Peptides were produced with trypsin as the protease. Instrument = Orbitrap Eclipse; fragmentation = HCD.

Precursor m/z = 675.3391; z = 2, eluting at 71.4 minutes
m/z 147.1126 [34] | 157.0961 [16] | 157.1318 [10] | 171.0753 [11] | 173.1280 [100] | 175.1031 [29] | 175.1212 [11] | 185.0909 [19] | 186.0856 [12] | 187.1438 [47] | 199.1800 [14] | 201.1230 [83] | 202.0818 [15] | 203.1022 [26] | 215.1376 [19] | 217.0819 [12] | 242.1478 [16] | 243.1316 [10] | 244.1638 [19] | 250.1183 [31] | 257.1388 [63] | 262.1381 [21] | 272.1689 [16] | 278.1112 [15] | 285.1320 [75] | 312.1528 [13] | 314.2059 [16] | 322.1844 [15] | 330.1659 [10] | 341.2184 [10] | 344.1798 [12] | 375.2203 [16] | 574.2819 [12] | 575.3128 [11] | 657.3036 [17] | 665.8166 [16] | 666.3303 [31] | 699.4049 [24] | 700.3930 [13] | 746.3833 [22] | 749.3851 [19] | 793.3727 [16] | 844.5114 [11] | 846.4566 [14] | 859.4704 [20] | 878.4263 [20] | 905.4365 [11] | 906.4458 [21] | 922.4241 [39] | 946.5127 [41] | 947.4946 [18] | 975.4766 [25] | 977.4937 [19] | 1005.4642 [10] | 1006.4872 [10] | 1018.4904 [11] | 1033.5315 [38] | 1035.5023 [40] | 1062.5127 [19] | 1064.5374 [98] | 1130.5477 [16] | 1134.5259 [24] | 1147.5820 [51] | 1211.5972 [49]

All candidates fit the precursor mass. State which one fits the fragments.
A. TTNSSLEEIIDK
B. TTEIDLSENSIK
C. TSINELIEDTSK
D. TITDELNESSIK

TTNSSLEEIIDK, option A. Matched b and y ions per candidate: 10 for A, 3 for B, 1 for C and 2 for D.

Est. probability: 99%
Labelled peaks: y1 = 147.1126 | y2 = 262.1381 | y3 = 375.2203 | y6 = 746.3833 | y7 = 859.4704 | y8 = 946.5127 | y9 = 1033.5315 | y10 = 1147.5820 | b2 = 203.1022 | b9 = 975.4766 | y10-NH3 = 1130.5477 | b2-H2O = 185.0909 | p-H2O²⁺ = 666.3303 | SLE-H2O internal = 312.1528 | SLE internal = 330.1659